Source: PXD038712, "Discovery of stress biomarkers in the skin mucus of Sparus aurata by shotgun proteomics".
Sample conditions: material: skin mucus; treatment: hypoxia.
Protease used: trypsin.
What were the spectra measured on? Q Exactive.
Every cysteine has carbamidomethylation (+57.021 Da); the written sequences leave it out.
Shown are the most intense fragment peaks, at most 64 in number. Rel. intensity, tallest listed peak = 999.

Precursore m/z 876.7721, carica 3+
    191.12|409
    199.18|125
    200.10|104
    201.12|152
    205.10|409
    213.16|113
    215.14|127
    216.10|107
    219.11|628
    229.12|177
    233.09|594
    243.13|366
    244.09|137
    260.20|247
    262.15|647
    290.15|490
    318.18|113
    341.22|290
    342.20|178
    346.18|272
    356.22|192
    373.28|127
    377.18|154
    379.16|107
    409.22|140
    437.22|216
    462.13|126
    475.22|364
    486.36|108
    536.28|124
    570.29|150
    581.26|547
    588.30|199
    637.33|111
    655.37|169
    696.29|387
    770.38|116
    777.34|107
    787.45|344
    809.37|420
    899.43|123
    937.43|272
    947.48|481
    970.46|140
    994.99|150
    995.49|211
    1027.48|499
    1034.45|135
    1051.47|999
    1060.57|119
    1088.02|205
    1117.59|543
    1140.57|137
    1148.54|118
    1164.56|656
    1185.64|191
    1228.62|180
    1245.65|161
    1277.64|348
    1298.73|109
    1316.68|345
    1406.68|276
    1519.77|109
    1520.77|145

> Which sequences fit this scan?
AFAFVTFADDQVAQGLCGEDLIIK
Confidence in the match: almost certain

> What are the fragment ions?
191.12 a2, 219.11 b2, 260.20 y2, 290.15 b3, 318.18 int. AFV, 342.20 int. DLI, 373.28 y3, 409.22 a4, 437.22 b4, 462.13 int. CGED, 486.36 y4, 536.28 b5, 637.33 b6, 787.45 y7, 947.48 y8, 970.46 b9, 1060.57 y9, 1117.59 y10, 1228.62 y11-NH3, 1245.65 y11, 1316.68 y12